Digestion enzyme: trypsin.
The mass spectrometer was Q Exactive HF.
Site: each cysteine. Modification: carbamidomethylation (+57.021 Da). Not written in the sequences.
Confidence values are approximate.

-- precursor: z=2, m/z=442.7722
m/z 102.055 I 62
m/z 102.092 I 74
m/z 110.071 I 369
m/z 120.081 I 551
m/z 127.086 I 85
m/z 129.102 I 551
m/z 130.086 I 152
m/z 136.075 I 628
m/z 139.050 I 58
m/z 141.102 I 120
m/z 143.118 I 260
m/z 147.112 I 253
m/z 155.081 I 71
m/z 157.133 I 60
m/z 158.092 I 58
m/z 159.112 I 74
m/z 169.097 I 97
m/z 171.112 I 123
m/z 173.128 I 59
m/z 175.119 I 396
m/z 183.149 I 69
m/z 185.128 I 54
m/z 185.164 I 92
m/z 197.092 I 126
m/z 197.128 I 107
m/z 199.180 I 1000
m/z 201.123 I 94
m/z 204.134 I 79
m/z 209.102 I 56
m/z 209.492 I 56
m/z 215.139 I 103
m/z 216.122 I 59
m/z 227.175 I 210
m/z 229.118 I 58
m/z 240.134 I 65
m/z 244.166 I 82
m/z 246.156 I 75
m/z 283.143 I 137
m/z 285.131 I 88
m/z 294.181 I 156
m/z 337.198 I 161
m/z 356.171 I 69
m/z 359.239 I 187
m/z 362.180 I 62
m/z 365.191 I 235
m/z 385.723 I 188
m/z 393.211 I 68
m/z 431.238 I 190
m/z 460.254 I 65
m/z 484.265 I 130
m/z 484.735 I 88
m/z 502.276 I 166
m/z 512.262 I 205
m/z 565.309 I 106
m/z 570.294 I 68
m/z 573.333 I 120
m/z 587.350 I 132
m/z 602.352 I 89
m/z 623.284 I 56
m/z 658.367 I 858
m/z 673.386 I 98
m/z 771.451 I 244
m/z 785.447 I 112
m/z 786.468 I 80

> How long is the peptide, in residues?
Residue count: 8.

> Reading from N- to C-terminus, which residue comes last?
Lysine, K.

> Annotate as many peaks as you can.
110.07 is imm. H | 120.08 is imm. F | 129.10 is y1-18 | 130.09 is y1-17 | 147.11 is y1 | 199.18 is a2 | 227.18 is b2 | 294.18 is y2 | 356.17 is int AHF | 365.19 is int GVAH | 431.24 is y3 | 484.27 is y4-18 | 502.28 is y4 | 658.37 is y6 | 771.45 is y7

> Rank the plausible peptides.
{"LLGVAHFK": "99%"}